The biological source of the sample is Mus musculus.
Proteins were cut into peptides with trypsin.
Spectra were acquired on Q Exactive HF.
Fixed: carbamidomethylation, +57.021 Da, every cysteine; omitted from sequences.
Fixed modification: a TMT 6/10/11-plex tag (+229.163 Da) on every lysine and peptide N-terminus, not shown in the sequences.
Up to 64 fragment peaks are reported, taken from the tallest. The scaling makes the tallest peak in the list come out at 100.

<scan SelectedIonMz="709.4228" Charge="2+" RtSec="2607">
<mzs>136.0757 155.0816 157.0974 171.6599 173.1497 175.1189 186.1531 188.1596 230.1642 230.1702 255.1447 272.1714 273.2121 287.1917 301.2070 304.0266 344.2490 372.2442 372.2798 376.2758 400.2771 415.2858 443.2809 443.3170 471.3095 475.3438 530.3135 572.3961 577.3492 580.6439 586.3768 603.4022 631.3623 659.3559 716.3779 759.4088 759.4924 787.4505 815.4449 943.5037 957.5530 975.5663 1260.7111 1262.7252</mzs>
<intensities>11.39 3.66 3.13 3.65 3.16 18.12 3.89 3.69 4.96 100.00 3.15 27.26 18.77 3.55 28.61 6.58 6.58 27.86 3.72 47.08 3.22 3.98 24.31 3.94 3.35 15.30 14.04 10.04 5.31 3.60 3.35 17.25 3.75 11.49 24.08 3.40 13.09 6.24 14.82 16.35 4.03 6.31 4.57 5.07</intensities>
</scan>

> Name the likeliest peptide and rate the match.
AAASEGVQVK [0.99]

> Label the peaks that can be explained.
m/z 157.0974: int(GV)
m/z 230.1702: whole tag
m/z 273.2121: a1
m/z 301.2070: b1
m/z 344.2490: a2
m/z 372.2442: b2
m/z 376.2758: y1
m/z 415.2858: a3
m/z 443.2809: b3
m/z 475.3438: y2
m/z 530.3135: b4
m/z 586.3768: y3-NH3
m/z 603.4022: y3
m/z 631.3623: a5
m/z 659.3559: b5
m/z 716.3779: b6
m/z 759.4924: y5
m/z 787.4505: a7
m/z 815.4449: b7
m/z 943.5037: b8
m/z 957.5530: y7-H2O
m/z 975.5663: y7

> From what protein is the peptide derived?
Methyl-CpG-binding protein 2 (Mecp2, Q9Z2D6), residues 201 to 210.

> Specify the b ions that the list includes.
b1, b2, b3, b4, b5, b6, b7 and b8.